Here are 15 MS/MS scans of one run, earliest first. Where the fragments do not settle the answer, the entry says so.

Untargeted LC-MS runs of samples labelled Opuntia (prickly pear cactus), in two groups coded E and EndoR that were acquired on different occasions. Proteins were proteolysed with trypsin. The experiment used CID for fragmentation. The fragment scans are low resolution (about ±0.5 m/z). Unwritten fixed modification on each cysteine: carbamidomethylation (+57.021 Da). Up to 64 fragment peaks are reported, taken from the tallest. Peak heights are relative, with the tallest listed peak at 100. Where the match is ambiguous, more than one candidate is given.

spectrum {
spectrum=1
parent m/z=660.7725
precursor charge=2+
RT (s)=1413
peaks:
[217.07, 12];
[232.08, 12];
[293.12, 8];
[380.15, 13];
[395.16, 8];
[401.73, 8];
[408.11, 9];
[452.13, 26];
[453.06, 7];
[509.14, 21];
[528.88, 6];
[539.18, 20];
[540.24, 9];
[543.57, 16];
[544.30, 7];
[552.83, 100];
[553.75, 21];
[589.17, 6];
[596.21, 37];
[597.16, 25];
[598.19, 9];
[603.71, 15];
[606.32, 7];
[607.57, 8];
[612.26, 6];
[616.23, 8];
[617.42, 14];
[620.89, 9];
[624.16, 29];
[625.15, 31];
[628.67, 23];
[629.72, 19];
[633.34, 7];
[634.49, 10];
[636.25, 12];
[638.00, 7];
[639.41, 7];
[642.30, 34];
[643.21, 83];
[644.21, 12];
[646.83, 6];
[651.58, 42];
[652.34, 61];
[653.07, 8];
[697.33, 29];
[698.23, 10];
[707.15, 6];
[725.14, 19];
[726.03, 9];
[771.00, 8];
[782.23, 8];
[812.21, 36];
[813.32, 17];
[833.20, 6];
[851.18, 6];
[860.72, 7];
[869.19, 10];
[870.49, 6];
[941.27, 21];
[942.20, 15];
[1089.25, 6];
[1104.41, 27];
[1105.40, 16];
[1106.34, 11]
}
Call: SEYEDTGSGYGR
Probability: 0.99
Calculated monoisotopic mass: 1319.5266 Da; Mass error: +2.9 ppm; Explained intensity: 53%; Backbone bonds with an ion: 10 of 11; Measured neutral mass: 1319.530 Da
Assigned peaks: 217.07 -> b2, 232.08 -> y2, 380.15 -> b3, 395.16 -> y3, 452.13 -> y4, 453.06 -> y4 13C, 509.14 -> b4, 539.18 -> y5, 540.24 -> y5 13C, 552.83 -> y10++, 596.21 -> y6, 617.42 -> y11++, 624.16 -> b5, 651.58 -> precursor-H2O++, 697.33 -> y7, 698.23 -> y7 13C, 707.15 -> b6-H2O, 725.14 -> b6, 726.03 -> b6 13C, 782.23 -> b7, 812.21 -> y8, 813.32 -> y8 13C, 851.18 -> b8-H2O, 869.19 -> b8, 941.27 -> y9, 942.20 -> y9 13C, 1089.25 -> b10, 1104.41 -> y10, 1105.40 -> y10 13C

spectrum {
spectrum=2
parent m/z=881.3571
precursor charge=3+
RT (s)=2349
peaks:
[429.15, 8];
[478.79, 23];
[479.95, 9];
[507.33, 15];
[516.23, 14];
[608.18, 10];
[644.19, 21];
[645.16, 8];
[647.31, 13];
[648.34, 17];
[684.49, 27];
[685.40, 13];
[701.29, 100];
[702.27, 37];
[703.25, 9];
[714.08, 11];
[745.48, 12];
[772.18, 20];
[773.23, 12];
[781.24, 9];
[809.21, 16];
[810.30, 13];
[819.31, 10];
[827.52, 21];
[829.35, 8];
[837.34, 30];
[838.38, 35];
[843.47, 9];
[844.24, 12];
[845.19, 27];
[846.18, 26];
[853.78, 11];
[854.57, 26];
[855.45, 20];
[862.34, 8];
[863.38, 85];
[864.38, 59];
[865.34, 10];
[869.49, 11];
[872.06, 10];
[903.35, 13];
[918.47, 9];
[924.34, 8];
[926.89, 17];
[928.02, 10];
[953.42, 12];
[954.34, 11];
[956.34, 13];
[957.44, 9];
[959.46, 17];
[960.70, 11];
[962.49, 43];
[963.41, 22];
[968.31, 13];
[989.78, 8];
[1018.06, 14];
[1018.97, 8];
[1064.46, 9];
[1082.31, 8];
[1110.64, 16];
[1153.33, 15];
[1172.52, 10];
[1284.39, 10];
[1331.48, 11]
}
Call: MYQGGAGGDMGGAMDDDGPSAGGASGAGPK
Probability: 0.99
Calculated monoisotopic mass: 2641.0479 Da; Mass error: +0.6 ppm; Explained intensity: 43%; Backbone bonds with an ion: 15 of 29; Measured neutral mass: 2641.049 Da
Assigned peaks: 429.15 -> y5, 478.79 -> y12++, 507.33 -> y13++, 516.23 -> y6, 608.18 -> b6, 644.19 -> y8, 645.16 -> y8 13C, 701.29 -> y9, 702.27 -> y9 13C, 745.48 -> y17++, 772.18 -> y10, 773.23 -> y10 13C, 809.21 -> y19++ or a9, 819.31 -> b9-H2O, 837.34 -> b9, 903.35 -> y21++, 956.34 -> y12, 957.44 -> y12 13C, 962.49 -> b21-H2O++, 968.31 -> b10, 989.78 -> y23++, 1018.06 -> y24++, 1082.31 -> b12, 1110.64 -> y27++, 1153.33 -> b13, 1284.39 -> b14

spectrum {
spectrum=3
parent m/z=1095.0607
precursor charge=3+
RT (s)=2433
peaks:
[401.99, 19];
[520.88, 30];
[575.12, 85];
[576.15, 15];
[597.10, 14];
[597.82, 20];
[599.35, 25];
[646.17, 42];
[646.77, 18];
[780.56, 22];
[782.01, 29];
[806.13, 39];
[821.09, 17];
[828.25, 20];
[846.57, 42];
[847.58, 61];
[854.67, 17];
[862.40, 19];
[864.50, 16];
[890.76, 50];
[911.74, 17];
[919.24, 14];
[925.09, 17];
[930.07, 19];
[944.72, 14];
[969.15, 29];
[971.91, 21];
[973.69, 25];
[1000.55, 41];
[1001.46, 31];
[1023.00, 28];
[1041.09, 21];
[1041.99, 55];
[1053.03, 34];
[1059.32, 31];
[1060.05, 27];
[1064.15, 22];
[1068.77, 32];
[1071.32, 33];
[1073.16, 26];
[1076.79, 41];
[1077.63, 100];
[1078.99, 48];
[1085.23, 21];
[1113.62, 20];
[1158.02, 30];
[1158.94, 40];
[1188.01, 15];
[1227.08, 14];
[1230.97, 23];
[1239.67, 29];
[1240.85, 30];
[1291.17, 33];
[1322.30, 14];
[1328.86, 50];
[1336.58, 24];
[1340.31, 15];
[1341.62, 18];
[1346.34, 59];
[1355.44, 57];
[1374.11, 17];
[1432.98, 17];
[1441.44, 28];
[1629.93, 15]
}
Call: GSPCPEGM(ox)CCSTYGYCGSTDAYCAPGNCK
Probability: 0.90
Calculated monoisotopic mass: 3282.1585 Da; Mass error: +0.5 ppm; Explained intensity: 32%; Backbone bonds with an ion: 10 of 28; Measured neutral mass: 3282.160 Da
Assigned peaks: 401.99 -> b4, 520.88 -> y9++, 575.12 -> y5, 576.15 -> y5 13C, 646.17 -> y6, 780.56 -> b14++ or y14++, 806.13 -> y7, 862.40 -> y15++ or b15++, 890.76 -> y16++, 969.15 -> y8, 1023.00 -> y18++, 1158.02 -> b21++, 1239.67 -> b22++, 1322.30 -> b12-H2O, 1328.86 -> y23++, 1340.31 -> b12, 1355.44 -> b24++, 1441.44 -> y25++

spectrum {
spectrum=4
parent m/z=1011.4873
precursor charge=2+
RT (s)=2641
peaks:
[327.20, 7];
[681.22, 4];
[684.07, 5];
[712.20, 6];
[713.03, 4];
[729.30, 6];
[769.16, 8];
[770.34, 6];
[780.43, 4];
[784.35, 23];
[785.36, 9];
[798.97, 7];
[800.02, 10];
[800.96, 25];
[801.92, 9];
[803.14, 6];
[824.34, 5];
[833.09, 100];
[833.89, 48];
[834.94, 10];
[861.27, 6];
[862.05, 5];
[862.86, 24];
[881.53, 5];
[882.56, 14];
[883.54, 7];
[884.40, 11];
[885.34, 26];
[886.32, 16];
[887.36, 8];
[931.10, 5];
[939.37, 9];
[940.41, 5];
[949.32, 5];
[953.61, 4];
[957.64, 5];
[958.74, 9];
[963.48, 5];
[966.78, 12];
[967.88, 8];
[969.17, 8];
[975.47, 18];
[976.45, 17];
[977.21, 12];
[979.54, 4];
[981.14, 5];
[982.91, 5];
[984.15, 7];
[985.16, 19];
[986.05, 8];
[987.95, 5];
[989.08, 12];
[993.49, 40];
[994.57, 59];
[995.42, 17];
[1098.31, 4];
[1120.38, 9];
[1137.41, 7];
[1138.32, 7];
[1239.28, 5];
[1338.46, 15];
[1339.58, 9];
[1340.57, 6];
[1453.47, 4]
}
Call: EEVPNDPEQVTPNPESIK
Probability: 0.90
Calculated monoisotopic mass: 2020.9589 Da; Mass error: +0.6 ppm; Explained intensity: 29%; Backbone bonds with an ion: 5 of 17; Measured neutral mass: 2020.960 Da
Assigned peaks: 684.07 -> b6, 784.35 -> y7, 785.36 -> y7 13C, 833.09 -> y15++, 882.56 -> y16++, 885.34 -> y8, 886.32 -> y8 13C, 1120.38 -> b10-NH3, 1137.41 -> b10, 1338.46 -> y12, 1339.58 -> y12 13C

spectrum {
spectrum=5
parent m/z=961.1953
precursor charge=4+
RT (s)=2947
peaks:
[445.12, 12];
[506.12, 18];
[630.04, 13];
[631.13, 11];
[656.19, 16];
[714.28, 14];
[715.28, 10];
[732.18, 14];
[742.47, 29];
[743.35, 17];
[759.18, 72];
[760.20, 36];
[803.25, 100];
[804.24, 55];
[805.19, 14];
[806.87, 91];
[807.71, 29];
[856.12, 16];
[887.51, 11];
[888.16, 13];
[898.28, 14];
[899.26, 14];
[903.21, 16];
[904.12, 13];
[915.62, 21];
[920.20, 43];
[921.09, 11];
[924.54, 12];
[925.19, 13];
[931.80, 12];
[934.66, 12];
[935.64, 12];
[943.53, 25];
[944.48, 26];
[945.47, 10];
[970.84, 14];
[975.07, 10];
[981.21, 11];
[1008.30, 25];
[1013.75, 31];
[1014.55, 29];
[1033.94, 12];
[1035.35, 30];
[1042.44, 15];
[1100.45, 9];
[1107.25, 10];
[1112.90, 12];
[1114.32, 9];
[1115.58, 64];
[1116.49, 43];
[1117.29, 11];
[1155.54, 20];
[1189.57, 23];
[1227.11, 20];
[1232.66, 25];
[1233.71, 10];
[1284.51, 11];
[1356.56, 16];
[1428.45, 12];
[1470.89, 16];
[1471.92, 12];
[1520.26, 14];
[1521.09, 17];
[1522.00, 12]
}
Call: AVVEEAVEAKEEAEQPTEEPAAEEASSEVPAEKTEE
Probability: 0.90
Calculated monoisotopic mass: 3840.7436 Da; Mass error: +2.2 ppm; Explained intensity: 34%; Backbone bonds with an ion: 9 of 35; Measured neutral mass: 3840.752 Da
Assigned peaks: 506.12 -> y4, 803.25 -> y7, 804.24 -> y7 13C, 806.87 -> b15++, 887.51 -> y17++, 898.28 -> b9, 970.84 -> b18++, 1035.35 -> b19++, 1100.45 -> y10-H2O, 1115.58 -> y21++, 1155.54 -> b11, 1284.51 -> b12, 1470.89 -> b28++, 1520.26 -> b29++

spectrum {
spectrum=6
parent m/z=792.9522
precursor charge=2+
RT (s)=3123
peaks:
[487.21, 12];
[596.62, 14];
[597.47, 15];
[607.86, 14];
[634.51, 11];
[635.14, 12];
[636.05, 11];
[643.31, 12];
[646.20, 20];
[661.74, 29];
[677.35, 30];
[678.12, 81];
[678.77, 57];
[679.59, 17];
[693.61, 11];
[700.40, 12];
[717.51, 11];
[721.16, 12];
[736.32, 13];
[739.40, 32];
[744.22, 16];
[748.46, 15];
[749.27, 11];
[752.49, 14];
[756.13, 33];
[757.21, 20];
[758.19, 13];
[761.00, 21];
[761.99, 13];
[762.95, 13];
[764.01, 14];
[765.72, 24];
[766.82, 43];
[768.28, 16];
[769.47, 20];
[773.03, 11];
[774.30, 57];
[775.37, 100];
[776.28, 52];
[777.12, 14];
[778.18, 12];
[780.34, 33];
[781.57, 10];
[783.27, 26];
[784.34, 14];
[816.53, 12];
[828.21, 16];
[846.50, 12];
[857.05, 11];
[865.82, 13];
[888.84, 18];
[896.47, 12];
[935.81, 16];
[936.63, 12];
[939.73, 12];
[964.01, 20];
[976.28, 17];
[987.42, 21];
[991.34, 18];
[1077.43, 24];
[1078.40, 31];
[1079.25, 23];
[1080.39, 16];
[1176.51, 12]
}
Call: LPVVVTSNETSLVAR
Probability: 0.90
Calculated monoisotopic mass: 1583.8883 Da; Mass error: +1.0 ppm; Explained intensity: 17%; Backbone bonds with an ion: 5 of 14; Measured neutral mass: 1583.890 Da
Assigned peaks: 646.20 -> y6, 775.37 -> y7, 776.28 -> y7 13C, 976.28 -> y9, 1077.43 -> y10, 1176.51 -> y11

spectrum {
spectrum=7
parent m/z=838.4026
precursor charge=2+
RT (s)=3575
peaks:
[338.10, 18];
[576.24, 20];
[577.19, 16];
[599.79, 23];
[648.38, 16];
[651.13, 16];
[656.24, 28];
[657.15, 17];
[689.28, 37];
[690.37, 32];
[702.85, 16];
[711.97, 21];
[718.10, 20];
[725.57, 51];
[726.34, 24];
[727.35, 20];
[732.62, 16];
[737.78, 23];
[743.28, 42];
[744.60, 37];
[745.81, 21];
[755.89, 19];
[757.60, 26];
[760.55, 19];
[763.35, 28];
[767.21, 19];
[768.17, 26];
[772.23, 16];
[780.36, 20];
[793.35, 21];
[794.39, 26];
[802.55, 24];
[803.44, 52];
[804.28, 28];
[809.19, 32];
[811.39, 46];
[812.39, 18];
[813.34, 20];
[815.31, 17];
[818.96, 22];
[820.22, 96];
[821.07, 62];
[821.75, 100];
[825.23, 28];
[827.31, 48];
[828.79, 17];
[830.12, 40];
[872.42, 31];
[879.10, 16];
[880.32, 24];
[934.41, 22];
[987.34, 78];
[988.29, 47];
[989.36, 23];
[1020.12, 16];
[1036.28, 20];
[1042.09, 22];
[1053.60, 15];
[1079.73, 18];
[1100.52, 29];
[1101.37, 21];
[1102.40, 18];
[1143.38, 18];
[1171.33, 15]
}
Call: ILYDAIDESNGFYR
Probability: 0.99
Calculated monoisotopic mass: 1674.7890 Da; Mass error: +1.0 ppm; Explained intensity: 23%; Backbone bonds with an ion: 8 of 13; Measured neutral mass: 1674.791 Da
Assigned peaks: 338.10 -> y2, 576.24 -> b5, 656.24 -> y5, 689.28 -> b6, 725.57 -> y12++, 743.28 -> y6, 872.42 -> y7, 987.34 -> y8, 988.29 -> y8 13C, 1100.52 -> y9, 1101.37 -> y9 13C, 1171.33 -> y10

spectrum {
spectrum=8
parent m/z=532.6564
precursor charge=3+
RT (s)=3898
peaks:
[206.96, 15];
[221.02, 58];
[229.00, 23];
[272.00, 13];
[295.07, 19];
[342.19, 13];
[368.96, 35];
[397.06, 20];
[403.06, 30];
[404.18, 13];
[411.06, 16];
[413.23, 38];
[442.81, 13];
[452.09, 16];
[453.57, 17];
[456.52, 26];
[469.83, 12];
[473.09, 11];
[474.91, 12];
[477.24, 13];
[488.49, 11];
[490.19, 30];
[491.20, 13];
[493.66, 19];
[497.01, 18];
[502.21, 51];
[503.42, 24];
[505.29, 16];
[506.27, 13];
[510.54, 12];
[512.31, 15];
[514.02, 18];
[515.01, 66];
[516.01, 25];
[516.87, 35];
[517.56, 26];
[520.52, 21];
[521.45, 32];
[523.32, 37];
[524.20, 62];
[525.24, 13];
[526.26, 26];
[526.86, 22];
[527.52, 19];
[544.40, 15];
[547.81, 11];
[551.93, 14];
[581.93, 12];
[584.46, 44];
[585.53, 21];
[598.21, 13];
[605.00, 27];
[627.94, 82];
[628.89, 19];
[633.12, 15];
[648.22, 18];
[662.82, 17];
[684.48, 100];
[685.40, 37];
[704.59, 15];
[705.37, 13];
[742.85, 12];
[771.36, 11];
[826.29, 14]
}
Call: LDLSLTKPIIVMPR
Probability: 0.99
Calculated monoisotopic mass: 1594.9480 Da; Mass error: -0.4 ppm; Explained intensity: 35%; Backbone bonds with an ion: 8 of 13; Measured neutral mass: 1594.947 Da
Assigned peaks: 229.00 -> b2, 272.00 -> y2, 342.19 -> b3, 403.06 -> y3, 413.23 -> y7++, 477.24 -> y8++, 502.21 -> y4, 524.20 -> b5-H2O, 525.24 -> b5-H2O 13C, 526.86 -> precursor-H2O+++, 547.81 -> b10++, 584.46 -> y10++, 627.94 -> y11++, 662.82 -> b12++, 684.48 -> y12++, 771.36 -> b7

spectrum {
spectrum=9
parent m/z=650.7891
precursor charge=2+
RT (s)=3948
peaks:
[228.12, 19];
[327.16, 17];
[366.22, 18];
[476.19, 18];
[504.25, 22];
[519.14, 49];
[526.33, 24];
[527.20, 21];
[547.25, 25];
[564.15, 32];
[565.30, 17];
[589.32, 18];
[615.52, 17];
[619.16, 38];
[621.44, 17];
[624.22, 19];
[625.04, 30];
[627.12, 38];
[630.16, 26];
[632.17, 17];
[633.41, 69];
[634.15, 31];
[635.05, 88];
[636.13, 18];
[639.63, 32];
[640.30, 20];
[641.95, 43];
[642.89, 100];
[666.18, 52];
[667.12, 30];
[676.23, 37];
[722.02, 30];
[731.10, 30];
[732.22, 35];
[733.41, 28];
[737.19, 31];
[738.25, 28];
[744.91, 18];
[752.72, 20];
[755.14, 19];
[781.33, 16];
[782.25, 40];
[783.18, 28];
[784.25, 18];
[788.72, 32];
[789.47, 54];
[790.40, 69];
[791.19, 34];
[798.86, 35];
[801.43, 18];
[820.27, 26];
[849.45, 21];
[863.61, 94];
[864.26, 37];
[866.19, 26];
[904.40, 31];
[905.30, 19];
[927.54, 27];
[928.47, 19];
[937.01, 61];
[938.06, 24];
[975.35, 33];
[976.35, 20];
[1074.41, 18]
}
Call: SSFIEAFQQDE
Probability: 0.90
Calculated monoisotopic mass: 1299.5619 Da; Mass error: +1.3 ppm; Explained intensity: 15%; Backbone bonds with an ion: 4 of 10; Measured neutral mass: 1299.564 Da
Assigned peaks: 519.14 -> y4, 564.15 -> b5, 641.95 -> precursor-H2O++, 666.18 -> y5, 667.12 -> y5 13C, 737.19 -> y6, 782.25 -> b7, 866.19 -> y7

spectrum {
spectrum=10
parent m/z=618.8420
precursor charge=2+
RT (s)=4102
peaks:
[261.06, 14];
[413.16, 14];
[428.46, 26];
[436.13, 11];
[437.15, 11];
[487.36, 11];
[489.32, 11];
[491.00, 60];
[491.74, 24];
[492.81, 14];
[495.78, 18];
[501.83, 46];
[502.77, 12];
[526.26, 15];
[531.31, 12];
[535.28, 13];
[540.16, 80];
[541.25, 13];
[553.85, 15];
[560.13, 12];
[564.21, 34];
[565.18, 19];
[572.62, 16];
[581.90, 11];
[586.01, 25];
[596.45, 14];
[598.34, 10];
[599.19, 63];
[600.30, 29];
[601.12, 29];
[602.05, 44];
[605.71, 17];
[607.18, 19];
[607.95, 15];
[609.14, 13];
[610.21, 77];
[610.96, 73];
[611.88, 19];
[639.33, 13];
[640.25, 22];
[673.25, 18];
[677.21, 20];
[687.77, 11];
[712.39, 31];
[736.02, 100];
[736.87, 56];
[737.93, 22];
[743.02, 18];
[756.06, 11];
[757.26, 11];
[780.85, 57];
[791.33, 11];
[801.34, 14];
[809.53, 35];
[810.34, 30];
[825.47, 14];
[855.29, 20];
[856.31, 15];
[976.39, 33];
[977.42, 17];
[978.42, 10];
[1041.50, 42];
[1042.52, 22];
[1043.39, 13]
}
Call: FLADLIQFNR
Probability: 0.85
Calculated monoisotopic mass: 1235.6663 Da; Mass error: +2.6 ppm; Explained intensity: 15%; Backbone bonds with an ion: 4 of 9; Measured neutral mass: 1235.669 Da
Assigned peaks: 261.06 -> b2, 436.13 -> y3, 560.13 -> b5, 564.21 -> y4, 610.21 -> precursor-H2O++, 673.25 -> b6, 677.21 -> y5, 801.34 -> b7, 976.39 -> y8, 977.42 -> y8 13C

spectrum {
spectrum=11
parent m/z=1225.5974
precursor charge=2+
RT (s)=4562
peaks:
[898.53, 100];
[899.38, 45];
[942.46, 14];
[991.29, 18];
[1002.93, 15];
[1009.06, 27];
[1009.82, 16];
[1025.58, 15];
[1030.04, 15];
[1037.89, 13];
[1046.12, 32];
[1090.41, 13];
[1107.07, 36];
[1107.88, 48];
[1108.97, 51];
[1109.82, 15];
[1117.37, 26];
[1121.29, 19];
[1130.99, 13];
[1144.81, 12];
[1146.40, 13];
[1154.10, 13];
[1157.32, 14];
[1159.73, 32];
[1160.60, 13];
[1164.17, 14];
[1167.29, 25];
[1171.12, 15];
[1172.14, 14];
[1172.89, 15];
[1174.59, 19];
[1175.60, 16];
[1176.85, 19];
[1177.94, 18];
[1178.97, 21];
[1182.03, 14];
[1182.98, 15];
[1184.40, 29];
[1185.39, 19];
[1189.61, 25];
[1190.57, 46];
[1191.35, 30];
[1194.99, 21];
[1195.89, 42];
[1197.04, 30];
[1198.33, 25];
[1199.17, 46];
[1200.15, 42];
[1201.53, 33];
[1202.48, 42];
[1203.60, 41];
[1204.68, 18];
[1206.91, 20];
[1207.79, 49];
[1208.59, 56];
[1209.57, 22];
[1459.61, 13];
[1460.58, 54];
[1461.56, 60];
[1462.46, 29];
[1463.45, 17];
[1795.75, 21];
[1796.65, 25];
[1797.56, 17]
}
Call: AYWFSPPAASFEEGSGINGPLPR
Probability: 0.50
Measured neutral mass: 2449.180 Da
Assigned peaks: 898.53 -> y18++, 991.29 -> b9, 1108.97 -> y21++, 1190.57 -> y22++, 1459.61 -> y14, 1795.75 -> y18, 1796.65 -> y18 13C

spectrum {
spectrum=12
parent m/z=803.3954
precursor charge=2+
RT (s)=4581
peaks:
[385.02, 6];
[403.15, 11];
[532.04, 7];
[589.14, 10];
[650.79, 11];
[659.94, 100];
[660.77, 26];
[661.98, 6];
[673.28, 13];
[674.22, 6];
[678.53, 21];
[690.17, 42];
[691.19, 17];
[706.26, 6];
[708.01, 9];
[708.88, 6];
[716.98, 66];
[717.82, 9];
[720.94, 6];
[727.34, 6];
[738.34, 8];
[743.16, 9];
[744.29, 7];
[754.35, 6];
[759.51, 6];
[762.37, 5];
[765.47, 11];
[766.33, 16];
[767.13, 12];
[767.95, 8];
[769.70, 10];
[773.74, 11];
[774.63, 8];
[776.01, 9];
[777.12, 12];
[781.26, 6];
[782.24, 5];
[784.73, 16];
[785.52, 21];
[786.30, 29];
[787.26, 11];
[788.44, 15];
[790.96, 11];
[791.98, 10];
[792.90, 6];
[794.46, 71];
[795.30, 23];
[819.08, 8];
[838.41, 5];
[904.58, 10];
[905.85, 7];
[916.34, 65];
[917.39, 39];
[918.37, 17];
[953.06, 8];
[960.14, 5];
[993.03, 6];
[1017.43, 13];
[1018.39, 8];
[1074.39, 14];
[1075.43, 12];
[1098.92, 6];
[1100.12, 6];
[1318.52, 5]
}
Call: (ac)-MNPFGTPITDETLK
Probability: 0.99
Calculated monoisotopic mass: 1604.7756 Da; Mass error: +0.4 ppm; Explained intensity: 53%; Backbone bonds with an ion: 8 of 13; Measured neutral mass: 1604.776 Da
Assigned peaks: 385.02 -> b3, 532.04 -> b4, 589.14 -> b5, 650.79 -> y12-H2O++, 659.94 -> y12++, 673.28 -> b6-NH3, 674.22 -> b6-NH3 13C, 690.17 -> b6, 691.19 -> b6 13C, 706.26 -> y6, 716.98 -> y13++, 787.26 -> b7, 794.46 -> precursor-H2O++, 916.34 -> y8, 917.39 -> y8 13C, 1017.43 -> y9, 1018.39 -> y9 13C, 1074.39 -> y10, 1075.43 -> y10 13C

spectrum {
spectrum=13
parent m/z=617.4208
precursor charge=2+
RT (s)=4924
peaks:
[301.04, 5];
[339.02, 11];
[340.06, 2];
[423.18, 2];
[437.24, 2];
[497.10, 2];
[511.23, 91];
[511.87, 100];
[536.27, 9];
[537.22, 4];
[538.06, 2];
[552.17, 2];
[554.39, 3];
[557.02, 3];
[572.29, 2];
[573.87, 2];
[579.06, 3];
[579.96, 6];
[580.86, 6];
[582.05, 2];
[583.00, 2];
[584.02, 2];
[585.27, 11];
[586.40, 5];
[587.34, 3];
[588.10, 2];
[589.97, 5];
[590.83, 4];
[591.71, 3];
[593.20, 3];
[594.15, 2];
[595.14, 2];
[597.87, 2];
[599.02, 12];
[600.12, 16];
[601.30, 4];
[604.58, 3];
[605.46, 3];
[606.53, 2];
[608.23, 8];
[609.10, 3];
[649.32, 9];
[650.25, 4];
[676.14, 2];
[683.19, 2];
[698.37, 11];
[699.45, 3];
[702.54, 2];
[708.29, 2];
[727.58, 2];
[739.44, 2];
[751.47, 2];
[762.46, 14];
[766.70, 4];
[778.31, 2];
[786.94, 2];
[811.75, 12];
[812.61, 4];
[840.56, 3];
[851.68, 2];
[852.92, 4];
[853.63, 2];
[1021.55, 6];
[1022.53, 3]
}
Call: VLPLIIPILSR
Probability: 0.80
Measured neutral mass: 1232.827 Da
Assigned peaks: 423.18 -> b4, 511.23 -> y9++, 536.27 -> b5, 585.27 -> y5, 586.40 -> y5 13C, 608.23 -> precursor-H2O++, 649.32 -> b6, 650.25 -> b6 13C, 698.37 -> y6, 699.45 -> y6 13C, 1021.55 -> y9, 1022.53 -> y9 13C

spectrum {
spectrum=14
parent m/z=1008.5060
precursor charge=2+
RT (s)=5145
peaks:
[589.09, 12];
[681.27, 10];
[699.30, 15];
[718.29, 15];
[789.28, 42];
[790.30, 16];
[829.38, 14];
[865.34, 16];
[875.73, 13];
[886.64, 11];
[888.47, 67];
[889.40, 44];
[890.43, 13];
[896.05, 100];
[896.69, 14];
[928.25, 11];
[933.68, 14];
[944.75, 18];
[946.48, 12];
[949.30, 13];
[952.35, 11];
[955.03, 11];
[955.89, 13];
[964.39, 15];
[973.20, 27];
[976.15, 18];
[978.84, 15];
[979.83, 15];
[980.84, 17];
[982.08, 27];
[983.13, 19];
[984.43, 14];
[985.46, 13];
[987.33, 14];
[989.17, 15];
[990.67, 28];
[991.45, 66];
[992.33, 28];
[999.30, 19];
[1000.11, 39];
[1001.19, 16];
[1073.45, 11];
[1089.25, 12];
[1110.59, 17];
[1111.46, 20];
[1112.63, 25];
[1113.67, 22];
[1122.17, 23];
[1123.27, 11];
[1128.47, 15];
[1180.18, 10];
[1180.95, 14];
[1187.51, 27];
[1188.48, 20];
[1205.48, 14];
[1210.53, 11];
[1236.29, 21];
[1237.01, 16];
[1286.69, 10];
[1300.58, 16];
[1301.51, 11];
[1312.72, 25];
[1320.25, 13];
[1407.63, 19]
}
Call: QLEESEIDAIVAEIEAEK
Probability: 0.90
Calculated monoisotopic mass: 2014.9946 Da; Mass error: +1.4 ppm; Explained intensity: 27%; Backbone bonds with an ion: 6 of 17; Measured neutral mass: 2014.997 Da
Assigned peaks: 589.09 -> y5, 699.30 -> b6-NH3, 718.29 -> y6, 789.28 -> y7, 790.30 -> y7 13C, 829.38 -> b7, 888.47 -> y8, 889.40 -> y8 13C, 1111.46 -> b10-NH3, 1128.47 -> b10, 1187.51 -> y11, 1188.48 -> y11 13C, 1210.53 -> b11-NH3, 1300.58 -> y12, 1301.51 -> y12 13C

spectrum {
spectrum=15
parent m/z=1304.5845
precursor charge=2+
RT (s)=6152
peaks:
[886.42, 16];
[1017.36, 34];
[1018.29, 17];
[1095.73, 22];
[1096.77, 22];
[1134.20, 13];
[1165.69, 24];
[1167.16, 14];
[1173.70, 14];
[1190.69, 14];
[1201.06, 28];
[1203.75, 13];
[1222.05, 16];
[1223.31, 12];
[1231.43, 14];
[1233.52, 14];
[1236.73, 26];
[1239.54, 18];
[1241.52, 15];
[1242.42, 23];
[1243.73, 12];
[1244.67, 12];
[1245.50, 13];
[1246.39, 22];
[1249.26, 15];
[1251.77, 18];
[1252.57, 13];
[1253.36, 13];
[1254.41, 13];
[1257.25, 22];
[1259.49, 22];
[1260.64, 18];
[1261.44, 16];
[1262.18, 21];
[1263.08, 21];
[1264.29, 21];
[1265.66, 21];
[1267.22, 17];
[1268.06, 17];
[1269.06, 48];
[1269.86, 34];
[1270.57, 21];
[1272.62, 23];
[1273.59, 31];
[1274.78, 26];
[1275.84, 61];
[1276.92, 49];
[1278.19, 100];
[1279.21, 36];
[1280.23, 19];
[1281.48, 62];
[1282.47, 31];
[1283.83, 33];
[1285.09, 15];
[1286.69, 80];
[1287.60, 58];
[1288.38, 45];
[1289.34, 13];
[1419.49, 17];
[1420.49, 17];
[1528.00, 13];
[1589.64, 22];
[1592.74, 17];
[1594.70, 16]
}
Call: EIVNEDFGDGIMSAIDFFCSVDK
Probability: 0.90
Calculated monoisotopic mass: 2607.1509 Da; Mass error: +1.4 ppm; Explained intensity: 8%; Backbone bonds with an ion: 3 of 22; Measured neutral mass: 2607.154 Da
Assigned peaks: 886.42 -> b8-H2O, 1017.36 -> y8, 1018.29 -> y8 13C, 1419.49 -> y12, 1420.49 -> y12 13C, 1589.64 -> y14